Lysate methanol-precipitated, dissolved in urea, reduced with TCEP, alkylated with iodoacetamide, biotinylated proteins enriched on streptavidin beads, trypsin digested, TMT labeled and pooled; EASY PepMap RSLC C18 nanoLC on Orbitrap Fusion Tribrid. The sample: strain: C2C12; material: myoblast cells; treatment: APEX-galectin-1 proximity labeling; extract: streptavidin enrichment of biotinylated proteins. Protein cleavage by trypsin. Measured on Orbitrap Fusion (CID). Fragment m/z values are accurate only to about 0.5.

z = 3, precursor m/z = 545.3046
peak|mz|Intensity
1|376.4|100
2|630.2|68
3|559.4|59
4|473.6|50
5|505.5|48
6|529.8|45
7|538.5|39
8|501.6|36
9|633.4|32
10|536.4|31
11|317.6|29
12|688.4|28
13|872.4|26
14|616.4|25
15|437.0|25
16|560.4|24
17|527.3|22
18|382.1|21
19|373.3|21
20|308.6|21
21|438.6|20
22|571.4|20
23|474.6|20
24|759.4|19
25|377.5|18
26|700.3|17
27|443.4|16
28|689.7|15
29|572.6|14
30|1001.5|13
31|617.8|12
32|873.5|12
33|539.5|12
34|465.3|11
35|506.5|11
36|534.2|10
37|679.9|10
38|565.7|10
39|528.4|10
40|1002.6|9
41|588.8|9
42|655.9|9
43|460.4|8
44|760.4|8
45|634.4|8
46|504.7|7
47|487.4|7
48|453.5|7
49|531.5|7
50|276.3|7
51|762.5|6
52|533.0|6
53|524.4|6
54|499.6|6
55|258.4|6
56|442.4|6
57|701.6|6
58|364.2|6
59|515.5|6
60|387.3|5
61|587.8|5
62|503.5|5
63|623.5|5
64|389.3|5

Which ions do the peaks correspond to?
y1 +K(+229.16) 376.4 | y2 +E 505.5 | y3 +Q 633.4 | y4 +E 762.5 | y6^2 +AL 473.6 | y7^2 +E 538.5 | y8^2 +V 587.8 | y9^2 +A 623.5 | y10^2 +L 679.9 | b3 +FQL 389.3 | b4 +A 460.4 | b5 +V 559.4 | b6 +E 688.4 | b7 +A 759.4 | b8 +L 872.4 | b8^2 437.0 | b9 +E 1001.5 | b9^2 501.6 | b11^2 +QE 630.2 | y2-18 487.4 | y3-17 616.4 | b4-18 442.4 | b4-17 443.4 | y1+i 377.5 | y2+i 506.5 | b5+i 560.4 | y3+i 634.4 | b7+i 760.4 | b8+i 873.5 | b9+i 1002.6

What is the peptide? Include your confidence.
FQLAVEALEQEK(+229.16) [very strong]